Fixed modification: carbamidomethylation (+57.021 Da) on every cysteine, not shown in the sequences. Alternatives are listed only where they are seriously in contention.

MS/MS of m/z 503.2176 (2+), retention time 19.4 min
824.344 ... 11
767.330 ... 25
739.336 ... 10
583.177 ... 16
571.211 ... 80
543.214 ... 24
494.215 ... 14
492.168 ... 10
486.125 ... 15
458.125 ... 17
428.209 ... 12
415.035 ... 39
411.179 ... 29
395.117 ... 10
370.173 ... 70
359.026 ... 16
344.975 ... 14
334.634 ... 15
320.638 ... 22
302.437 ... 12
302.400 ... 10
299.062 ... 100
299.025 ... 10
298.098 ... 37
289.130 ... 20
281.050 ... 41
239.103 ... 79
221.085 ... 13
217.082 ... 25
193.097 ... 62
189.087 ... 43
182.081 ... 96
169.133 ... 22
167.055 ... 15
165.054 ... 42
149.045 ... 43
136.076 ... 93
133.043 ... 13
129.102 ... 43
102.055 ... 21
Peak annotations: 182.081 y1+ +Y | 239.103 y2+ +G | 411.179 b3+ +LCH | 571.211 b4+ +C | 334.634 b5++ +P | 767.330 b6+ +V | 824.344 b7+ +G | 543.214 a4+ | 739.336 a6+ | 494.215 p-H2O++ | 458.125 int(CHC) | 133.043 imm C(cam) | 136.076 imm Y
Putative peptide: LCHCPVGY 98%
Modifications: only the fixed ones; Monoisotopic mass: 1004.4208 Da; Precursor error: -0.2 ppm; Backbone bonds with an ion: 5 of 7; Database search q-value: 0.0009; From protein: Coagulation factor XII (F12, P00748); Neutral mass: 1004.421 Da; Termini: one end was not made by the enzyme; Order not fixed by the main ion series: L1-H3

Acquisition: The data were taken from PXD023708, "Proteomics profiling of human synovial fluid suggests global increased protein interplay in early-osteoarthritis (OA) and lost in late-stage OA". The sample is from Homo sapiens. Sample conditions: material: synovial fluid; clinical group: knee osteoarthritis. The proteins were cleaved with trypsin. Tandem mass spectra were obtained on Q Exactive HF-X by means of HCD fragmentation.